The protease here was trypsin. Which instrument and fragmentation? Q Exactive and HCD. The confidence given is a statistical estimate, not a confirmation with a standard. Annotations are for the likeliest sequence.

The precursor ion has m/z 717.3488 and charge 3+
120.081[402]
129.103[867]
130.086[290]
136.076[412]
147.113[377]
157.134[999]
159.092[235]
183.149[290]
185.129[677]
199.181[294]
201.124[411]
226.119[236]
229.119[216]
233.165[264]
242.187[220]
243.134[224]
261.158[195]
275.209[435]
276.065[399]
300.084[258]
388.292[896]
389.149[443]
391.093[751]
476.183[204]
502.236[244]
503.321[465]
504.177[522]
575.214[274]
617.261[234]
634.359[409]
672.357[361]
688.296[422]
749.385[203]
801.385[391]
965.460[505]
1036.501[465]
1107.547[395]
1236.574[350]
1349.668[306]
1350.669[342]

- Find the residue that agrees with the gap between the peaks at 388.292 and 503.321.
  The match is asparagine (N) with deamidation: gap 115.029, residue mass 115.027.

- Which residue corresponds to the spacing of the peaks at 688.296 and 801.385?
  Observed 113.089, residue mass 113.084, matched to leucine or isoleucine (L/I).

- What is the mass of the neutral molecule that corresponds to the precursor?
  M = (m/z − 1.00728) × 3 = 2149.025 Da.

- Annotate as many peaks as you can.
  157.13: a2+
388.29: y3+
129.10: y1-H2O+
391.09: DC(cam)D internal
185.13: b2+
504.18: DC(cam)DL internal
965.46: y8+
1036.50: y9+
503.32: y4+
389.15: C(cam)DL internal
275.21: y2+
688.30: b6+
201.12: DL-CO internal
634.36: y5+
276.07: DC(cam) internal
1107.55: y10+
801.39: b7+
147.11: y1+
1236.57: y11+
1350.67: y12+ M+1
1349.67: y12+
130.09: y1-NH3+
575.21: b5+
502.24: C(cam)DLI internal
243.13: IE internal
242.19: IK internal
229.12: DL internal
749.39: y6+

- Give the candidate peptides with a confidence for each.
  #1 LADC(cam)DLIIEAASEDMN(deam)IKK	almost certain

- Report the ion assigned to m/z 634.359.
  m/z 634.359 is y5+: the last 5 residues (MNIKK), charge 1+.